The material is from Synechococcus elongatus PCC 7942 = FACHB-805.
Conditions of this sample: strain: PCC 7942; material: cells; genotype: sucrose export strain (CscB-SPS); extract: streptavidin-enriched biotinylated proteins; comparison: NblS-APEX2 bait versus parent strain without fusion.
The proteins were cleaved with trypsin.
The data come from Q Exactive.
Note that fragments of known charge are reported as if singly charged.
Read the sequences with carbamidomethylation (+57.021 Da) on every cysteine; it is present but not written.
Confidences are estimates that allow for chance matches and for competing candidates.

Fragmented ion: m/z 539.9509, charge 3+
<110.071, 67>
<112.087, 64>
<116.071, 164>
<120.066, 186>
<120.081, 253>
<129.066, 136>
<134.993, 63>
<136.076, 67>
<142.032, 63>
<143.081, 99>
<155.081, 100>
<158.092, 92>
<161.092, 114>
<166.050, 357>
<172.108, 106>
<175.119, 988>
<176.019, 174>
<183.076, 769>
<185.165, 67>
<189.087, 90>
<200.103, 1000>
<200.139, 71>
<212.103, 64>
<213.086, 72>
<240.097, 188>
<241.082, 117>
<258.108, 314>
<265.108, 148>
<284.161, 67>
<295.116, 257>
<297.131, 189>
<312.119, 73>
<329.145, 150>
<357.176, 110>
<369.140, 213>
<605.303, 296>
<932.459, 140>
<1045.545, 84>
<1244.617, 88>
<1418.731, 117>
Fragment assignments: 200.103 (b2+) | 175.119 (y1+) | 183.076 (b2-NH3+) | 258.108 (internal QE) | 605.303 (y5+) | 120.081 (immonium F) | 240.097 (internal QE-H2O) | 329.145 (b3+) | 932.459 (y8-NH3+) | 1418.731 (y12+) | 161.092 (internal ST-CO) | 357.176 (internal EQV) | 172.108 (a2+) | 158.092 (y1-NH3+) | 189.087 (internal ST) | 1045.545 (y9-NH3+) | 312.119 (b3-NH3+) | 112.087 (immonium R-NH3)
Proposed sequence: AQEQVLSTRPFADR
Reliability: 0.90
Other contenders: none close
Mods: none | Explained intensity: 64% | Bonds covered: 4 of 13 | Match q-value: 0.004 | Observed mass: 1616.831 Da | Stretches of unproven order: A1-Q2, Q4-R9, P10-D13